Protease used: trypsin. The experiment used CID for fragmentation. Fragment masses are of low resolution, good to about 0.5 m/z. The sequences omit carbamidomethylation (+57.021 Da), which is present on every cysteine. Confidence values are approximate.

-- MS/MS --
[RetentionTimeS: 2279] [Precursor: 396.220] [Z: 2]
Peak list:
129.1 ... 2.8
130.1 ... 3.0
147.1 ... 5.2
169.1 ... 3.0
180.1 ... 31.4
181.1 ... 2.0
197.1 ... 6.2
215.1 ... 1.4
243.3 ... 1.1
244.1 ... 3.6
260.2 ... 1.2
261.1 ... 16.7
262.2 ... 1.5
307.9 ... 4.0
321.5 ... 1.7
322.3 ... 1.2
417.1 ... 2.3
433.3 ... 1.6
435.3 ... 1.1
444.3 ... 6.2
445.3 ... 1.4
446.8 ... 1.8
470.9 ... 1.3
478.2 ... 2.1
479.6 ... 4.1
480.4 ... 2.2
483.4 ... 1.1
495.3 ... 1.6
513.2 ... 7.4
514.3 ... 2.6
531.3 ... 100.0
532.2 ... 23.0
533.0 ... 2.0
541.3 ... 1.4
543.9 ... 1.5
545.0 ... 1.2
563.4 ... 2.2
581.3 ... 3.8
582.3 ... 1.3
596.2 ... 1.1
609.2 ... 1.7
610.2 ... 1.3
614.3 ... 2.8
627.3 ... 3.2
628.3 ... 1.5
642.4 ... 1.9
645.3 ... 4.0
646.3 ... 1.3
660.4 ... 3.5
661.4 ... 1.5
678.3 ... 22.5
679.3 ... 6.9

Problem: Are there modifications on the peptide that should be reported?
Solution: Yes. Mods: oxidation on M2.

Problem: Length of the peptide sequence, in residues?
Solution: Residues: 7.

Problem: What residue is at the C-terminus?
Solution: Lysine, symbol K.

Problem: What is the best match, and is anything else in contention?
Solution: LM(+15.99)SSPLK, 99%

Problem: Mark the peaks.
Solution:
- y1-H2O, 129.1
- y1-NH3, 130.1
- y1, 147.1
- b2-NH3, 244.1
- b2, 261.1
- b4-H2O, 417.1
- y4, 444.3
- y4 isotope, 445.3
- y5-H2O, 513.2
- y5, 531.3
- b6-H2O, 627.3
- b6-H2O isotope, 628.3
- b6, 645.3
- b6 isotope, 646.3
- y6-H2O, 660.4
- y6-H2O isotope, 661.4
- y6, 678.3
- y6 isotope, 679.3

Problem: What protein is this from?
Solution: CBS domain-containing protein (B9G79_03335, A0A1Z3N5A9, Bdellovibrio bacteriovorus), residues 69 to 75 (shared; other genes: 1).